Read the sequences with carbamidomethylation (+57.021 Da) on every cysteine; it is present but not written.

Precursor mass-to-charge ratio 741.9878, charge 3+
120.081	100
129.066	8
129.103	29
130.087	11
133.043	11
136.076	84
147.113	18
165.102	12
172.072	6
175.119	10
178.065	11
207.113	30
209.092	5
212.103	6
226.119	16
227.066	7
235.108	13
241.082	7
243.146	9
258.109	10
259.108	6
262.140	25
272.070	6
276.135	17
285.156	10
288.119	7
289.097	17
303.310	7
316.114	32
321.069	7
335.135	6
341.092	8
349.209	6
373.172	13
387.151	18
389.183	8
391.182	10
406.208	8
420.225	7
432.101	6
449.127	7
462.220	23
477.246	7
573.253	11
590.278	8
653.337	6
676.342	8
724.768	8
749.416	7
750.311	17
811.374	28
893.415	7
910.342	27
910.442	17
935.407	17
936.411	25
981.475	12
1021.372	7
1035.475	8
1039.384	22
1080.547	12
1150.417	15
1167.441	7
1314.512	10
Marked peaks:
mz,ion
120.081,immonium F
129.103,y(1)-H2O+
130.087,y(1)-NH3+
133.043,immonium C(cam)
136.076,immonium Y
147.113,y(1)+
172.072,internal-NG
207.113,a(2)+
235.108,b(2)+
243.146,internal-NK
258.109,internal-QE
262.140,y(2)+
276.135,internal-FQ
289.097,internal-CQ
316.114,internal-AED
321.069,internal-CC
335.135,internal-YNG
373.172,y(3)-H2O+
391.182,y(3)+
406.208,internal-NKY
449.127,internal-CCQ
462.220,y(4)+
477.246,b(4)+
573.253,y(5)-NH3+
590.278,y(5)+
750.311,y(6)+
811.374,b(7)+
893.415,b(8)-NH3+
910.342,y(7)+
910.442,b(8)+
1021.372,y(8)-H2O+
1039.384,y(8)+
1150.417,y(9)-NH3+
1167.441,y(9)+
1314.512,y(10)+
Interpretation: YANKYNGVFQECCQAEDK [high]
Elemental formula: C94H138N26O33S2
Theoretical neutral mass: 2222.9361 Da
Explained intensity: 71%
Backbone bonds with an ion: 13 of 17
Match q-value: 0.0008
Species: Bos taurus
Termini: one end was not made by the enzyme
Order taken from the database: Y1-A2, N3-K4, Y5-G7

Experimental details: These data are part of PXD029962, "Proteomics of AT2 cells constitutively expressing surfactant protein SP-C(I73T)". Species of origin: Mus musculus. Recorded for this sample: strain: C57BL/6J; material: isolated lung alveolar type 2 cells; genotype: Sftpc I73T knock-in (I73T/CreERT). The protein sample was treated with trypsin for digestion. Instrument: Q Exactive HF (fragmentation by HCD).